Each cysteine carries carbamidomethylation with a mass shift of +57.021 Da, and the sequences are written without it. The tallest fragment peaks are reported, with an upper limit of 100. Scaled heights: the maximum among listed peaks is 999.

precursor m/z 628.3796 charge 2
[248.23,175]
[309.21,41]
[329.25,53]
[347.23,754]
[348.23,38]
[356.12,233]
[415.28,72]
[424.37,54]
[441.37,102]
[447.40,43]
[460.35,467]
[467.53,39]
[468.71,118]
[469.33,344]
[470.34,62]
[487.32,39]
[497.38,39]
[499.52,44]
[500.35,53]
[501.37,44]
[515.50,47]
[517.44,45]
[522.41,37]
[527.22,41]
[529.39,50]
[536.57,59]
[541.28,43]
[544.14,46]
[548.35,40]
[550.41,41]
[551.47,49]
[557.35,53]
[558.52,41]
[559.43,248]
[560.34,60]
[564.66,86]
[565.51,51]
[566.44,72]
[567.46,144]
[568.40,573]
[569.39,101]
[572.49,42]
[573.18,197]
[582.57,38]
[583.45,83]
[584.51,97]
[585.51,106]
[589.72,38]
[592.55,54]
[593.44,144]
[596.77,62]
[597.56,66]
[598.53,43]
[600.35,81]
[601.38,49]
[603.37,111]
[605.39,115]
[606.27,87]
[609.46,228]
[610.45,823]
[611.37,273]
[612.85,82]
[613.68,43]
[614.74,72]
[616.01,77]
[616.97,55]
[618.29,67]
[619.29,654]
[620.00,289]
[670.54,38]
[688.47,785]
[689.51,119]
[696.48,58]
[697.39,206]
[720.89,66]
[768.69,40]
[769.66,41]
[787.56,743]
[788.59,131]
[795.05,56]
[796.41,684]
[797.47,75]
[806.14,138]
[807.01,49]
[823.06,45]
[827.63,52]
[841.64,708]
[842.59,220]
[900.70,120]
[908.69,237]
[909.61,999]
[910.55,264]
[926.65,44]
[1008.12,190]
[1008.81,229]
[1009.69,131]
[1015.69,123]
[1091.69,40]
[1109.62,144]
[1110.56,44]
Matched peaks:
248.23: y2
329.25: y3-H2O
347.23: y3
356.12: b3
441.37: a4
460.35: y4
469.33: b4
470.34: b4 iso1
550.41: b5-H2O
559.43: y5
560.34: y5 iso1
568.40: b5
569.39: b5 iso1
619.29: precursor-H2O++
670.54: y6-H2O
688.47: y6
689.51: y6 iso1
697.39: b6
787.56: y7
788.59: y7 iso1
796.41: b7
797.47: b7 iso1
900.70: y8
909.61: b8
910.55: b8 iso1
1015.69: y9
1091.69: b10-H2O
1109.62: b10
1110.56: b10 iso1
Possible identities: {"(fo)-VLDLVEVLVTK": 0.90}
Molecular formula: C58H102N12O18
Mass error: +0.9 ppm
Bond coverage: 9 of 10
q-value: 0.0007
Source protein: Myb-binding protein 1A (MYBBP1A, Q9BQG0)
Order taken from the database: V1-L2

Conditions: Taxon: Homo sapiens. The digestion used trypsin. Recorded with CID fragmentation (instrument: LTQ Orbitrap Elite). Fragment tolerance: 0.5 m/z.